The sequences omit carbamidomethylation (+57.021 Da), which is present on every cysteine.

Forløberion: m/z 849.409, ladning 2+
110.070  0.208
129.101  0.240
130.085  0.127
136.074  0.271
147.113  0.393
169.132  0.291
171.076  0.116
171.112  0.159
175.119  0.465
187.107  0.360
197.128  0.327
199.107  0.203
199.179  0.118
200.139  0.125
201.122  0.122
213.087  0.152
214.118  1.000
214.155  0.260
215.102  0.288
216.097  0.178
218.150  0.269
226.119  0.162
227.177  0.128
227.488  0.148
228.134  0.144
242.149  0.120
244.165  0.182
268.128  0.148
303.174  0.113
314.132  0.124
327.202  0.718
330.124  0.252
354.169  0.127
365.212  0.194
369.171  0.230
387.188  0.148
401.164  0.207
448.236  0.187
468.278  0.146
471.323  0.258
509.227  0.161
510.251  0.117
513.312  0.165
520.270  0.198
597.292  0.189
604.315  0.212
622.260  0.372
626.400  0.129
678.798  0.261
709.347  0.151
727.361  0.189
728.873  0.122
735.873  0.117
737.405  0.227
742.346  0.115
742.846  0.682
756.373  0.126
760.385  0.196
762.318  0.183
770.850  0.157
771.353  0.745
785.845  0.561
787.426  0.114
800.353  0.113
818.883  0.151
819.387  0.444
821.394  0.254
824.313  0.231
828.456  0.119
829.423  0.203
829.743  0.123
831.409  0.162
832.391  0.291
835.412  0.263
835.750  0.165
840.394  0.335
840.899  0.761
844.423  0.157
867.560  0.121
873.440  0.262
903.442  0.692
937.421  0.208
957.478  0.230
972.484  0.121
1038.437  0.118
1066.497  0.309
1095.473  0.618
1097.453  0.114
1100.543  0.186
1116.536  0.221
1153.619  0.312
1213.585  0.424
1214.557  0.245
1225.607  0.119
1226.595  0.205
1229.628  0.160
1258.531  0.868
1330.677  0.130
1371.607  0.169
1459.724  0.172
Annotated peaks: y1 = 175.12; y5 = 622.26; y7 = 824.31; y9 = 1038.44; y10 = 1095.47; y11 = 1258.53; y12 = 1371.61; y13²⁺ = 742.85; b2 = 214.12; b3 = 327.20; b11-NH3 = 1116.54; prec-H2O²⁺ = 840.39; prec-NH3²⁺ = 840.90; Y immonium = 136.07
Best hit: VNLIYGTISDGCTER (prob. 99%)
Theoretical neutral mass: 1696.8090 Da | Matched intensity: 28% | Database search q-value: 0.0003 | Source protein: MOB kinase activator 3A (MOB3A, Q58D63) | Organism: Bos taurus | Measured neutral mass: 1696.803 Da | Order taken from the database: V1-N2, T7-I8, S9-D10, G11-E14

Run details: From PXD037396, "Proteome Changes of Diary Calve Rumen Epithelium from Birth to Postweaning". This sample is of Bos taurus origin. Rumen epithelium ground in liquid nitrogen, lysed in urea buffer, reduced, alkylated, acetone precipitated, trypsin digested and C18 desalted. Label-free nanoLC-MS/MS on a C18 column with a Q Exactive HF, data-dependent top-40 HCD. Recorded for this sample: strain: Holstein; material: rumen epithelium. Protease: trypsin. Note that the data were acquired on Q Exactive HF with HCD fragmentation.